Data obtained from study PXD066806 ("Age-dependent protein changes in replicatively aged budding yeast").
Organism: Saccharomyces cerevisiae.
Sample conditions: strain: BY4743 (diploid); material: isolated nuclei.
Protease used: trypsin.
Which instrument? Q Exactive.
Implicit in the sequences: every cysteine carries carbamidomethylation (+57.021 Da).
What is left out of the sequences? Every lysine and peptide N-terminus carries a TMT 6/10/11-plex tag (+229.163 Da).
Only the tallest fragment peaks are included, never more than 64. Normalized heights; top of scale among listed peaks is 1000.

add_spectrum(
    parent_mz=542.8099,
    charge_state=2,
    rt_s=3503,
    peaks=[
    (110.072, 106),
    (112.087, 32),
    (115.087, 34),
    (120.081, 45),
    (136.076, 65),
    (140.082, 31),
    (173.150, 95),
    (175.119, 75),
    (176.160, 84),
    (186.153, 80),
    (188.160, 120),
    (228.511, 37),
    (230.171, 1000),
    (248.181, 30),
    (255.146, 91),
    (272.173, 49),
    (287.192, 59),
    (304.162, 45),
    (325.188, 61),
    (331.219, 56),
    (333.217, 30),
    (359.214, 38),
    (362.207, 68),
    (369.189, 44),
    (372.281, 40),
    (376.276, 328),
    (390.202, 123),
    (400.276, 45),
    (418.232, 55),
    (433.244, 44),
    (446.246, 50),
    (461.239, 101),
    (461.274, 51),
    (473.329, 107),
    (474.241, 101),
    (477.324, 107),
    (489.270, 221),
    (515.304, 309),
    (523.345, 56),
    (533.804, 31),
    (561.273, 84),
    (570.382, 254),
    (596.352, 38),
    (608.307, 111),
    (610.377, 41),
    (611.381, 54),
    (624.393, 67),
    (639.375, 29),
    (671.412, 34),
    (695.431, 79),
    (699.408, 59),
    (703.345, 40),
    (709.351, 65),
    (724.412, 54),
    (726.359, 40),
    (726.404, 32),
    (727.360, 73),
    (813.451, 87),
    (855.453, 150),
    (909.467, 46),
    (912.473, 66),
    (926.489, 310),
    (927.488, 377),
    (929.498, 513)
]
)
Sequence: MGAPLNPR (80%) or another sequence or form (20%)
Precursor neutral mass: 1083.605 Da
Fragment annotation: 175.119 [y1], 272.173 [y2], 596.352 [y5], 724.412 [y7], 418.232 [b2], 489.270 [b3], 699.408 [b5], 813.451 [b6], 255.146 [y2-NH3], 369.189 [y3-NH3], 333.217 [a1], 461.274 [a3], 671.412 [a5], 533.804 [p-H2O++], 112.087 [R-NH3 immonium], 230.171 [whole tag]